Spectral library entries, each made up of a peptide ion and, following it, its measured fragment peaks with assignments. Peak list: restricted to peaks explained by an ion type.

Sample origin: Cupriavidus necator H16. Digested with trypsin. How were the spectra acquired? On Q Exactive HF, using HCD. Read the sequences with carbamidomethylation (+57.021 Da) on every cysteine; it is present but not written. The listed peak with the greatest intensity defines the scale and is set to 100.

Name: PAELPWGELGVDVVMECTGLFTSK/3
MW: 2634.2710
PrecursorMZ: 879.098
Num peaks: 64
183.148 3 int(LP-28)
187.071 4 int(GE)
187.108 19 int(VD-28)
203.121 9 int(VM-28)
211.143 3 int(LP)
215.103 15 int(VD)
216.134 5 y2-18
231.116 5 int(VM)
233.096 6 int(ME-28)
234.145 27 y2
243.134 6 int(EL)
261.091 14 int(ME)
272.124 15 int(GVD)
284.139 5 int(PW)
298.140 32 b3
314.172 8 int(AEL)
319.108 5 int(CTG)
335.192 43 y3
357.175 3 int(GELG)
360.158 4 int(VME)
371.193 5 int(GVDV)
383.229 11 a4
385.208 19 int(LGVD)
411.224 50 b4
421.120 6 int(MEC)
432.190 4 int(CTGL)
457.224 4 y8^2
464.251 6 y4-18
470.203 15 int(PWGE)
482.261 42 y4
508.277 7 b5
583.289 11 int(PWGEL)
587.266 6 y10^2
595.346 12 y5
640.311 5 int(PWGELG)
652.367 39 y6
666.361 4 a6
694.357 19 b6
735.403 3 y7-18
751.379 9 b7
753.414 36 y7
895.429 4 y8-18
896.423 5 y8-17
913.445 64 y8
993.503 29 b9
1024.472 14 y9-18
1032.523 5 b10-18
1042.487 69 y9
1050.526 30 b10
1149.594 24 b11
1155.515 8 y10-18
1173.528 100 y10
1246.609 3 b12-18
1254.589 5 y11-18
1264.621 90 b12
1272.597 38 y11
1335.692 3 a13
1345.676 4 b13-18
1363.691 41 b13
1371.664 6 y12
1462.758 19 b14
1486.695 13 y13
1593.801 4 b15
1642.777 4 y15
Certainty: 99%